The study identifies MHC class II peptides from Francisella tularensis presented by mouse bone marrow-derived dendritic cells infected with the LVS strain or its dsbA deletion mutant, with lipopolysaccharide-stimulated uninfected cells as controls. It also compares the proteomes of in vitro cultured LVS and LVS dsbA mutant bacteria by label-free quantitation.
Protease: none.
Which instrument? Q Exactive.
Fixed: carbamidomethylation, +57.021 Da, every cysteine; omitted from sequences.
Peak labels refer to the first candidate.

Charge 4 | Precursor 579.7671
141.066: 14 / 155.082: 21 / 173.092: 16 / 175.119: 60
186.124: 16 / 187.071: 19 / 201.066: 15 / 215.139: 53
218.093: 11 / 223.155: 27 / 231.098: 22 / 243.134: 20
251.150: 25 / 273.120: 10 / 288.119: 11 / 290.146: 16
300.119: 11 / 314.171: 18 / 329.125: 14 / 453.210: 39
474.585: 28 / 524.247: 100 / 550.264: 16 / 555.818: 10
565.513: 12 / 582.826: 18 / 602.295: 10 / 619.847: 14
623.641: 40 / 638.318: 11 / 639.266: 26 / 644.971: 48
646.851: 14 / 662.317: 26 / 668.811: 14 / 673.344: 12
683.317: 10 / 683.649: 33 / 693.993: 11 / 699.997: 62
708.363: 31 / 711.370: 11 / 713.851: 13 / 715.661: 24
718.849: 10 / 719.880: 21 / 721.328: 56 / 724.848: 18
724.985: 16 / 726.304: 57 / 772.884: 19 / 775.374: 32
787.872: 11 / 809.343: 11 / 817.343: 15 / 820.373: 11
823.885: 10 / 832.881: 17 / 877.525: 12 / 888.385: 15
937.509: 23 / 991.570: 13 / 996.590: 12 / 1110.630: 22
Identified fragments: y1 +R 175.119, y2 +D 290.146, y3 +Y 453.210, y4 +A 524.247, y5 +D 639.266, y6 +S 726.304, y16+++ 644.971, y17+++ +D 683.317, y18+++ +N 721.328, y19++++ +P 565.513, b2 +GP 155.082, b11++ 638.318, y2-NH3 273.120, y7-CH4SO 809.343, b13-NH3++ 713.851, b16-NH3++ 888.385
Putative peptide: GPNDERFGVRFPAM[Oxidation]SDAYDR, 0.99
Mods: oxidation on M14
Molecular formula: C99H146N30O33S
Monoisotopic mass: 2315.0389 Da
Matched intensity: 35%
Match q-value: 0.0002